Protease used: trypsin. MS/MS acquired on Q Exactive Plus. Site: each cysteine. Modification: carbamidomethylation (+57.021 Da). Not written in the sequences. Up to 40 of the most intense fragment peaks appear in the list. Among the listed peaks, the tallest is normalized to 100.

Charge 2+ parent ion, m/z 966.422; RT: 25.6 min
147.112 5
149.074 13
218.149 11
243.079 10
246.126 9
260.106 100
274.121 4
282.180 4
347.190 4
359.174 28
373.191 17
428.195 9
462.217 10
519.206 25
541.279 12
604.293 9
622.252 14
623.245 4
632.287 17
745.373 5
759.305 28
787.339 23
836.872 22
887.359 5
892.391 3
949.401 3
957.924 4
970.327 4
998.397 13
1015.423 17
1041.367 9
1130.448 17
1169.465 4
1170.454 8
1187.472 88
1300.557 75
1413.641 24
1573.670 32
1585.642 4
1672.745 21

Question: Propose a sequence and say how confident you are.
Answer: MQVCILGDQQHCDEAK, probability 99%

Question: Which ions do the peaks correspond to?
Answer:
147.11  y(1) +K
218.15  y(2) +A
347.19  y(3) +E
462.22  y(4) +D
622.25  y(5) +C
759.31  y(6) +H
887.36  y(7) +Q
1015.42  y(8) +Q
1130.45  y(9) +D
1187.47  y(10) +G
1300.56  y(11) +L
1413.64  y(12) +I
1573.67  y(13) +C
787.34  y(13)(2+)
1672.75  y(14) +V
836.87  y(14)(2+)
260.11  b(2) +MQ
359.17  b(3) +V
519.21  b(4) +C
632.29  b(5) +I
745.37  b(6) +L
1585.64  b(13)
998.40  y(8)-17
1169.47  y(10)-18
1170.45  y(10)-17
892.39  y(15)-17(2+)
243.08  b(2)-17
604.29  a(5)
246.13  int CI-28
274.12  int CI
373.19  int VCI

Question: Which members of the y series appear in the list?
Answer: y1, y2, y3, y4, y5, y6, y7, y8, y9, y10, y11, y12, y13 and y14.

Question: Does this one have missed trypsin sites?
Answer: None present.